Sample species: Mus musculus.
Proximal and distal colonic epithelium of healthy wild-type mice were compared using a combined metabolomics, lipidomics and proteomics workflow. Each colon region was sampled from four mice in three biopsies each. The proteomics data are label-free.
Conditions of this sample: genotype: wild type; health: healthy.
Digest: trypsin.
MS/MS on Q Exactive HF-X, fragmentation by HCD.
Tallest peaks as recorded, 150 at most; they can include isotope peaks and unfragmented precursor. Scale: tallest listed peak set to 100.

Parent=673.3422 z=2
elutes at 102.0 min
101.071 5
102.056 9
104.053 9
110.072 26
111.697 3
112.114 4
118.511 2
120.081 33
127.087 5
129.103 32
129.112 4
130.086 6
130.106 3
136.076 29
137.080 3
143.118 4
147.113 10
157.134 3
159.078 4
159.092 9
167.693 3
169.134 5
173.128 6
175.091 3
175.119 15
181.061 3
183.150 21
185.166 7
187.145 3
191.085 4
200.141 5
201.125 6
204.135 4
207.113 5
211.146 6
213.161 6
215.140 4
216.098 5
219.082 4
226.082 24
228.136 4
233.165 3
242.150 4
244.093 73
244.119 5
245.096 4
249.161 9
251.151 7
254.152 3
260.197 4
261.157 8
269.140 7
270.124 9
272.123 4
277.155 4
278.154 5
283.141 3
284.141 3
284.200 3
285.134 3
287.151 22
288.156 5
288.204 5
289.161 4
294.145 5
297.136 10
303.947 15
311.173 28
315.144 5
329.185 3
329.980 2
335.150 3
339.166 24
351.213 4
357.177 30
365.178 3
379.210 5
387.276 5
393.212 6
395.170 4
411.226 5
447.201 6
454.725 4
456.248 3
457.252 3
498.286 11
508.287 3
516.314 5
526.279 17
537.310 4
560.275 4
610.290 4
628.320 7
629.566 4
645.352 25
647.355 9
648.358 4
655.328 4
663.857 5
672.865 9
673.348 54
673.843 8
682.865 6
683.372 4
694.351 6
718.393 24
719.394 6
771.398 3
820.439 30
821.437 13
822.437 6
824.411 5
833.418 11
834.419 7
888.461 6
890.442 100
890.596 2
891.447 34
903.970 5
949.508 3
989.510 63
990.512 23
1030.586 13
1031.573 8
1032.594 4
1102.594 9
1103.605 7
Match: ENIVGDAMEVLR
Confidence: 0.99
Backbone bonds with an ion: 10 of 11
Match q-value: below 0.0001
Protein match: Probable E3 ubiquitin-protein ligase HERC4 (Herc4, Q6PAV2)
Neutral mass: 1344.670 Da
Residues the ladder does not order: E1-N2
Ion assignments: 890.442: y8; 244.093: b2; 989.510: y9; 673.348: parent++; 891.447: y8 13C; 357.177: b3; 339.166: b3-H2O; 226.082: b2-H2O; 718.393: y6; 990.512: y9 13C; 175.119: y1; 833.418: y7; 102.056: a1; 1102.594: y10; 104.053: imm(M); 647.355: y5; 673.843: parent++ 13C; 1103.605: y10 13C; 834.419: y7 13C; 719.394: y6 13C; 216.098: a2; 288.204: y2; 387.276: y3; 516.314: y4; 245.096: b2 13C; 648.358: y5 13C; 610.290: b6-H2O; 272.123: internal VGD; 329.185: a3; 456.248: b4